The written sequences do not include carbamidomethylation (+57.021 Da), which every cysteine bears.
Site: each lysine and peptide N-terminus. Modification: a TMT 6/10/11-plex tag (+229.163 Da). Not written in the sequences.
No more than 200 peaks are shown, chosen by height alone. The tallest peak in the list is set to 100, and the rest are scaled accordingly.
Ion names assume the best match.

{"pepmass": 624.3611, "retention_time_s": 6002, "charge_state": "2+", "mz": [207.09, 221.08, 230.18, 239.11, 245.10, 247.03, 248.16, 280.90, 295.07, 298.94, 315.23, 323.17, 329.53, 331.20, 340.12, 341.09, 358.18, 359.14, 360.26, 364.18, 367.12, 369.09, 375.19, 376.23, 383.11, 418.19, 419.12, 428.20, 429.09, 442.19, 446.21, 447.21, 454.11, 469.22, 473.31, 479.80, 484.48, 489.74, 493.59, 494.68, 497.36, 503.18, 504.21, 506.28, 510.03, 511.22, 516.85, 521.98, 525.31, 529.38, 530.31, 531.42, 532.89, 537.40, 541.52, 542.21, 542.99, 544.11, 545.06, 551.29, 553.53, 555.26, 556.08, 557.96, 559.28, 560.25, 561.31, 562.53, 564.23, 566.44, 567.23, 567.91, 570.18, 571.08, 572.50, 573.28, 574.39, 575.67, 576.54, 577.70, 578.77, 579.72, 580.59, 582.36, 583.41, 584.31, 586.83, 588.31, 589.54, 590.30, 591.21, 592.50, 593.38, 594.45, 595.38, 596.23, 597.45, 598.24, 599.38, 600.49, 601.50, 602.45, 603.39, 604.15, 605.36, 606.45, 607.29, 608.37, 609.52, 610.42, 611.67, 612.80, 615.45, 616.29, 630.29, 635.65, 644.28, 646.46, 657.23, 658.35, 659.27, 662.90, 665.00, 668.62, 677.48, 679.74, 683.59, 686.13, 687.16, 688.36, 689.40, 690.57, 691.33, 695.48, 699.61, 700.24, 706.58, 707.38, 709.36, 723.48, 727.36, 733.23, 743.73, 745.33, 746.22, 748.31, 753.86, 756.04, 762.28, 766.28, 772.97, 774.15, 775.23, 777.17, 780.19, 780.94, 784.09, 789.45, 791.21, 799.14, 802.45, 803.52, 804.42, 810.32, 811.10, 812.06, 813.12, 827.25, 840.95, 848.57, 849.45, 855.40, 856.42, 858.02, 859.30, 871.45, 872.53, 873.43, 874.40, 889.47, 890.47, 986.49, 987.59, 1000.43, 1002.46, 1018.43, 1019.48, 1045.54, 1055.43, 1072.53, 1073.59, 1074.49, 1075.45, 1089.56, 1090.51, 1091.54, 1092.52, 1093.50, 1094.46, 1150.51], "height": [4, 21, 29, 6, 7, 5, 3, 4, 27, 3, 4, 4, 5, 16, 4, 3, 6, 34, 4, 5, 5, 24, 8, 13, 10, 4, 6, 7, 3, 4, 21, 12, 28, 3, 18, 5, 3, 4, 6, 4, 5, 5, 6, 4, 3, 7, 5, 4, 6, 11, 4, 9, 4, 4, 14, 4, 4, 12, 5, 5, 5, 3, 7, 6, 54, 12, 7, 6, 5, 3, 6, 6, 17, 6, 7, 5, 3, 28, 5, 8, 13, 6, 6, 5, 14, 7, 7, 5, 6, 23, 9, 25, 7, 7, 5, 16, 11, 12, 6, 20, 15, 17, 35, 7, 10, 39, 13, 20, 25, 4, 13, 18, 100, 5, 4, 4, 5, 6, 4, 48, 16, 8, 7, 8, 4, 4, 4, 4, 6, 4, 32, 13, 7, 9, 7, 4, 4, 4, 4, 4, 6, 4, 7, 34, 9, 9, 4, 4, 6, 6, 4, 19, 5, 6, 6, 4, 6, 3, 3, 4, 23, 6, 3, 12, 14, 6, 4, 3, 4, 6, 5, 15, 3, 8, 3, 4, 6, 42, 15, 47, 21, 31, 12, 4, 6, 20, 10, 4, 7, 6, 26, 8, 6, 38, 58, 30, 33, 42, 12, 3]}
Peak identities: 375.19 y3 +LSR, 590.30 y5 +SQ, 689.40 y6 +V, 802.45 y7 +I, 889.47 y8 +S, 359.14 b1 +E, 446.21 b2 +S, 559.28 b3 +I, 658.35 b4 +V, 745.33 b5 +S, 873.43 b6 +Q, 986.49 b7 +L, 1073.59 b8 +S, 245.10 y2-NH3, 358.18 y3-NH3, 871.45 y8-H2O, 428.20 b2-H2O, 727.36 b5-H2O, 855.40 b6-H2O, 331.20 a1, 418.19 a2, 615.45 precursor-H2O^2, 360.26 b1+i, 560.25 b3+i, 591.21 y5+i, 659.27 b4+i, 690.57 y6+i, 746.22 b5+i, 803.52 y7+i, 874.40 b6+i, 890.47 y8+i, 987.59 b7+i, 1074.49 b8+i
Candidate sequences:
* ESIVSQLSR (almost certain)
Mods: only the fixed ones | Elemental formula: C50[13C]4H95N14[15N]O18 | Theoretical neutral mass: 1246.7084 Da | Bonds covered: 8 of 8 | From protein: Myosin-3 (Myh3, P13541) | Residues whose order the peaks leave open: none

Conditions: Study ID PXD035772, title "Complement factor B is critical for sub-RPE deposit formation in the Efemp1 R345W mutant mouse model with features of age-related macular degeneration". Species sampled: Mus musculus. Cleaved with trypsin. Mass spectrometer: Orbitrap Fusion Lumos. Fragmentation method: CID. Fragments were measured at unit resolution, so match them within 0.5 m/z.